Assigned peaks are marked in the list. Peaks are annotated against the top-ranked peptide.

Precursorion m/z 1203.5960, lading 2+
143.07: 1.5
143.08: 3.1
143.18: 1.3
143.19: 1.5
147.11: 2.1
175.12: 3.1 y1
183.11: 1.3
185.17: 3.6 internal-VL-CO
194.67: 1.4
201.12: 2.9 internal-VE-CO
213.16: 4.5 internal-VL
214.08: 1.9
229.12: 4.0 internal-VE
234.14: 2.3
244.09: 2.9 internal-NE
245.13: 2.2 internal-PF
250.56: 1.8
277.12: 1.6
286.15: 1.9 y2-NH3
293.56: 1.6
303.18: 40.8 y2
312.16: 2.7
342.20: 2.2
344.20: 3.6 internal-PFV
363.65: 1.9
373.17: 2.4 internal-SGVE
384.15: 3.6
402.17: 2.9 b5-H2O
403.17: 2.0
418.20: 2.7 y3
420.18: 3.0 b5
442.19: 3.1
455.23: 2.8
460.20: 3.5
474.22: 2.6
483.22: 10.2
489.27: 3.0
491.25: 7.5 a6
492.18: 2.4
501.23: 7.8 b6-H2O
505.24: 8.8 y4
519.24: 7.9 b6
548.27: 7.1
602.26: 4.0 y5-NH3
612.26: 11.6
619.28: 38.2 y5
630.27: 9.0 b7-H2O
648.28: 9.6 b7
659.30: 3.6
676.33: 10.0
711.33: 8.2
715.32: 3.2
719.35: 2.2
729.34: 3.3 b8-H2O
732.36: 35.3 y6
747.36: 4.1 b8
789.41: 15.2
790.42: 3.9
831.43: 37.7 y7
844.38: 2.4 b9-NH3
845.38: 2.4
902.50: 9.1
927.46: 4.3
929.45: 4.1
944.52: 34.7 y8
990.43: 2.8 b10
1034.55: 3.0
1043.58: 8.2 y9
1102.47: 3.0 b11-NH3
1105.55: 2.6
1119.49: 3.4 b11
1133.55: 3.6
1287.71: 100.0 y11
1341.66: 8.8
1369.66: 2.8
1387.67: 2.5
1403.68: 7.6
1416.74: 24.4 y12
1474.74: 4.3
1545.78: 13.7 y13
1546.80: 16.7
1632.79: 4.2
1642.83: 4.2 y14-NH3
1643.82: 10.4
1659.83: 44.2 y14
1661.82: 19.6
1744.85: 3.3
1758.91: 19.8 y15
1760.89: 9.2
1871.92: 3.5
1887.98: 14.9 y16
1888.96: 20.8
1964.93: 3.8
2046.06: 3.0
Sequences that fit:
* TSSSGVEVNEEPFVLVINSDQR | secure, 99%
Monoisotopic mass: 2405.1710 Da
Precursor mass error: +2.7 ppm
Intensity explained: 66%
Protein: Adventurous gliding motility protein V (aglV, Q6MRB0)
Taxon: Bdellovibrio bacteriovorus
Neutral mass: 2405.177 Da
Stretches of unproven order: T1-G5, P12-F13

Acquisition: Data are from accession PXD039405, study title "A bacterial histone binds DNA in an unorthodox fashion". Sample details: organism: Bdellovibrio bacteriovorus; material: cells; extract: whole cell extract; method: Q Exactive, HCD, 120 min gradient. Cleaved with trypsin. Fragmentation method: HCD.